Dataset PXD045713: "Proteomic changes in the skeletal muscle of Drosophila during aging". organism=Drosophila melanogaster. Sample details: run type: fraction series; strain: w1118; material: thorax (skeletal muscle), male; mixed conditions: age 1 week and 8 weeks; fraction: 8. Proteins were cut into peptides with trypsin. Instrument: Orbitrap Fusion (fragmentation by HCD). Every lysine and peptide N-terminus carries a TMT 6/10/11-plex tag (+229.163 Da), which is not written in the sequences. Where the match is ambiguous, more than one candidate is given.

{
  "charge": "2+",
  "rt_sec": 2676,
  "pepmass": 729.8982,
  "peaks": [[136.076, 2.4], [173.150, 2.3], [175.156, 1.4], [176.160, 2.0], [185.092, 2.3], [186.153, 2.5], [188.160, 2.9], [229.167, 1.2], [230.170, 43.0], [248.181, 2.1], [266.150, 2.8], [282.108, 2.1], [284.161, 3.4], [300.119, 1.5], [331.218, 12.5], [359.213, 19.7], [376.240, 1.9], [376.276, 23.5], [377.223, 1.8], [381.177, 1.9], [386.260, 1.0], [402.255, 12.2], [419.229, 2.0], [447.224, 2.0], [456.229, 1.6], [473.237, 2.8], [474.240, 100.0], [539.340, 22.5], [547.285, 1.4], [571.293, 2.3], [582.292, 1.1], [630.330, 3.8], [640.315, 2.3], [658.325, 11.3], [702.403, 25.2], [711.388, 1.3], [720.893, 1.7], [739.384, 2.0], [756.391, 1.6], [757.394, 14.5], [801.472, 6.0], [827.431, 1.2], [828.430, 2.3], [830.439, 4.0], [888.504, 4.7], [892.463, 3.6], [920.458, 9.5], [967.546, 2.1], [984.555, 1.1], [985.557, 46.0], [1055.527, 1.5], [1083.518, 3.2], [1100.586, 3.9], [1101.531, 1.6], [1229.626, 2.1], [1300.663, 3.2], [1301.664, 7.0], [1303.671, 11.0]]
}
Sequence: EDPSVYYK
Reliability: 99%
Could also be: none found
Matched intensity: 83%
From protein: Cuticular protein 97Eb (Cpr97Eb, Q9VB81)
Taxon: Drosophila melanogaster
Precursor neutral mass: 1457.782 Da
Residues the ladder does not order: none
Annotated peaks: b2 (474.240) | y6 (985.557) | tag ion (230.170) | y3 (702.403) | y1 (376.276) | y2 (539.340) | b1 (359.213) | b5 (757.394) | a1 (331.218) | b4 (658.325) | b6 (920.458) | y4 (801.472) | y5 (888.504) | y7 (1100.586) | a4 (630.330) | a6 (892.463) | int. PSV (284.161) | b7 (1083.518) | int. PSV-H2O (266.150) | Y immonium (136.076) | b3 (571.293) | b4-H2O (640.315) | int. PS (185.092) | int. DPS-H2O (282.108) | y6-H2O (967.546) | int. PSVY (447.224) | b5-H2O (739.384) | parent-H2O++ (720.893) | b2-H2O (456.229) | int. DPS (300.119) | a7 (1055.527)